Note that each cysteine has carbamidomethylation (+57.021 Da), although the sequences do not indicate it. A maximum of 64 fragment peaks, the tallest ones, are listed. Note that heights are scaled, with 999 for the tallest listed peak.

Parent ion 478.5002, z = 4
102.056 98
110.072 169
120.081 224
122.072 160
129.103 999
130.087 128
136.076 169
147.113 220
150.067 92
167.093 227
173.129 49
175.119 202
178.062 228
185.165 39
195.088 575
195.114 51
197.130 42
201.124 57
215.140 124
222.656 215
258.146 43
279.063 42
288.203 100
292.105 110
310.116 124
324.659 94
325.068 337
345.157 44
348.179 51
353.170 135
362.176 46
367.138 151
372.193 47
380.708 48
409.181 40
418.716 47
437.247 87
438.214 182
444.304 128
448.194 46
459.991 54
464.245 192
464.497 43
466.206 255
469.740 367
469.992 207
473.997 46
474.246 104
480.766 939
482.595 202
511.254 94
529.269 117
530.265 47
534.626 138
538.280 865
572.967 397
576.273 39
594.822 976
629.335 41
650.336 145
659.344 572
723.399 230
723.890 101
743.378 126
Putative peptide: GHDGVKELDSLNSDRLR
How sure: firm, 99%
Modified residues: none
Mass error: +5.8 ppm
Explained intensity: 66%
Cleavages seen: 14 of 16
Organism: Homo sapiens
Neutral mass: 1909.972 Da
Stretches of unproven order: N12-D14
Assignments:
mz,ion
594.822,y10^2+
480.766,y8^2+
538.280,y9^2+
195.088,b2
659.344,y11^2+
572.967,y15^3+
466.206,b5
167.093,a2
222.656,y3^2+
175.119,y1
482.595,y12^3+
464.245,y16^4+
438.214,a5
110.072,imm. H
367.138,b4
650.336,y11-H2O^2+
534.626,y14^3+
353.170,b7-H2O^2+
444.304,y3
743.378,y6-NH3
310.116,b3
529.269,y9-H2O^2+
292.105,b3-H2O
474.246,precursor-NH3^4+
288.203,y2
102.056,imm. E
437.247,y7^2+
201.124,int(SL)
173.129,int(SL-CO)
380.708,y6^2+
372.193,y6-NH3^2+
418.716,b8^2+
473.997,precursor-H2O^4+
448.194,b5-H2O
362.176,b7^2+
258.146,int(KE)
464.497,y16^4+ 13C
629.335,y5-NH3
409.181,int(HDGV)

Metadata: Sample: Homo sapiens. Digest: trypsin. The fragments were produced by HCD.